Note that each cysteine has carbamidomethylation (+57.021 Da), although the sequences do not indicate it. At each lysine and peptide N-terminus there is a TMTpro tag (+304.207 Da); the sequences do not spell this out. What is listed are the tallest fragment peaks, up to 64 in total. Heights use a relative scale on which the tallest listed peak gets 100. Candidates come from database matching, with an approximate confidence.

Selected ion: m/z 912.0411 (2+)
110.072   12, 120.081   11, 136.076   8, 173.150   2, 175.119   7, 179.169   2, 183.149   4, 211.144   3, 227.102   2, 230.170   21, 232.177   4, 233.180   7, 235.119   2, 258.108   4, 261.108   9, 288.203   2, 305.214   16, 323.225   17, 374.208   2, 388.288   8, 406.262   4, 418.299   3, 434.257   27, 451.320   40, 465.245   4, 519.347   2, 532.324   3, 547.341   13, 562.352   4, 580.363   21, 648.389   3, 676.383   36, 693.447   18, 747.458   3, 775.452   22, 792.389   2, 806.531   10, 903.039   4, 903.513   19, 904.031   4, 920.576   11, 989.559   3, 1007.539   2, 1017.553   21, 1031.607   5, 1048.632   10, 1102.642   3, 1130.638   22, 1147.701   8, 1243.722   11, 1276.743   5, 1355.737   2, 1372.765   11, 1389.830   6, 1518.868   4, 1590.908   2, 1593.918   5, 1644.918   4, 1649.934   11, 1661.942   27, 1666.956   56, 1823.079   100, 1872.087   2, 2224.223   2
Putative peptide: ELEVQNLLEK
Confidence: 0.99
Mass error: -1.1 ppm
Intensity explained: 64%
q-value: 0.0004
Interpreted peaks:
305.21	whole tag
406.26	a1+
434.26	b1+
451.32	y1+
519.35	a2+
547.34	b2+
562.35	y2-H2O+
580.36	y2+
648.39	a3+
676.38	b3+
693.45	y3+
747.46	a4+
775.45	b4+
806.53	y4+
903.04	precursor-H2O++
903.51	b5+
920.58	y5+
989.56	a6+
1017.55	b6+
1031.61	y6-NH3+
1048.63	y6+
1102.64	a7+
1130.64	b7+
1147.70	y7+
1243.72	b8+
1276.74	y8+
1355.74	b9-NH3+
1372.77	b9+
1389.83	y9+
1823.08	precursor+

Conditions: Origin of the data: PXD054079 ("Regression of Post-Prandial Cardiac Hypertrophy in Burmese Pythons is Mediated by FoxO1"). Sample: Python bivittatus. Conditions of this sample: material: heart ventricle tissue; mixed: pooled feeding timepoints (TMT multiplex). Enzyme used for proteolysis: trypsin. Acquisition was done on Q Exactive HF-X. Fragments with a clear isotope pattern were recalculated as singly charged ions.